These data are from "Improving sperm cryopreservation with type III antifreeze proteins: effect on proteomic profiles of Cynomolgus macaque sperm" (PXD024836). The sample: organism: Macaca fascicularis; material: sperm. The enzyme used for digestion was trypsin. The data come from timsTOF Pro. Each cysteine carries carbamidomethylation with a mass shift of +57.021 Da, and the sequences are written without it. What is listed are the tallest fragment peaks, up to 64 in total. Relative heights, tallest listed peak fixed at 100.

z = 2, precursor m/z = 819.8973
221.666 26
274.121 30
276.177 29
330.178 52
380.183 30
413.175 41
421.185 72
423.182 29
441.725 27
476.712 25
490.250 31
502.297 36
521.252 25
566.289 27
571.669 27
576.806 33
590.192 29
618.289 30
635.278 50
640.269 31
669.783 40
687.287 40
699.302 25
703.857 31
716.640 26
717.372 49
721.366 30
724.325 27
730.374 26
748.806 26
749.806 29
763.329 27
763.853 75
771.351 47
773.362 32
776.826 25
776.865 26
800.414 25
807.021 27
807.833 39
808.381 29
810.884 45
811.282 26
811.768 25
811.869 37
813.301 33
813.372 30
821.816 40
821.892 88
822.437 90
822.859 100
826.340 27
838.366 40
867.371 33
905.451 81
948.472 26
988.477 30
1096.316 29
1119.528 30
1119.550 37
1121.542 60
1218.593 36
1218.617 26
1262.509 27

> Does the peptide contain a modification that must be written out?
No, nothing to report.

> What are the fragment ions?
m/z 490.250: y4
m/z 717.372: y6 +LN
m/z 905.451: y8 +ST
m/z 1119.550: y10 +DV
m/z 1218.617: y11 +V
m/z 274.121: b2 +IC
m/z 421.185: b3 +F
m/z 635.278: b5 +VD
m/z 800.414: y7-18
m/z 810.884: prec-18(2+)

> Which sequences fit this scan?
ICFVDVSTLNVEDK
Match confidence: 99%